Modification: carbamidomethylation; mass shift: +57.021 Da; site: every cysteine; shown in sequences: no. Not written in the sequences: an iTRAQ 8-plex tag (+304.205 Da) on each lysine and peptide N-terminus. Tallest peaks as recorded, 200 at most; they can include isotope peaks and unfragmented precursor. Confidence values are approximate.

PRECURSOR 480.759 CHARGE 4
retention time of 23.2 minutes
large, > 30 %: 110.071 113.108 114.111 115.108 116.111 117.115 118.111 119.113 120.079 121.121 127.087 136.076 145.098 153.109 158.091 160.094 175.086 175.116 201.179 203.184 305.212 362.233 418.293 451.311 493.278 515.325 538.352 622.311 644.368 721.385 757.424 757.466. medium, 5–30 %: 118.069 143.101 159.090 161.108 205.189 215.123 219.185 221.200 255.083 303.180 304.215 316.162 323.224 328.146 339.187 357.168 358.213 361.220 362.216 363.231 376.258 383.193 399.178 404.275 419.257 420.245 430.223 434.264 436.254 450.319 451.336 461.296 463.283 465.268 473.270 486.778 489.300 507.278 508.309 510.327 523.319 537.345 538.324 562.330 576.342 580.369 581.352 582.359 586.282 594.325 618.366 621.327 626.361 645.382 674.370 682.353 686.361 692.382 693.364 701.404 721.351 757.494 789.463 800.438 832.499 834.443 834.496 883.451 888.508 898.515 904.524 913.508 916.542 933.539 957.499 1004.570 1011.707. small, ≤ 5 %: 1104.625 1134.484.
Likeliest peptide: GMEVLVAQSYSK [0.99]
Molecular formula: C71[13C]14H142N20[15N]2O25S
Bond coverage: 9 of 11
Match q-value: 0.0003
Fragment matches: 113.11 is reporter ion, 114.11 is reporter ion, 115.11 is reporter ion, 116.11 is reporter ion, 117.12 is reporter ion, 118.11 is reporter ion, 119.11 is reporter ion, 121.12 is reporter ion, 136.08 is Imm-Y, 305.21 is whole tag, 362.23 is b1, 451.31 is y1, 493.28 is b2, 538.35 is y2, 594.33 is a3, 622.31 is b3, 701.40 is y3, 721.39 is b4, 933.54 is b6, 1004.57 is b7

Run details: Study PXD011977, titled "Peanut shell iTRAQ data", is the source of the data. The sample under study is from Arachis hypogaea. Conditions of this sample: run type: fraction series; material: shell; extract: high-pH reversed-phase peptide fraction; itraq channels: mixed treatment conditions. Enzyme used for proteolysis: trypsin. Spectra were acquired on TripleTOF 5600.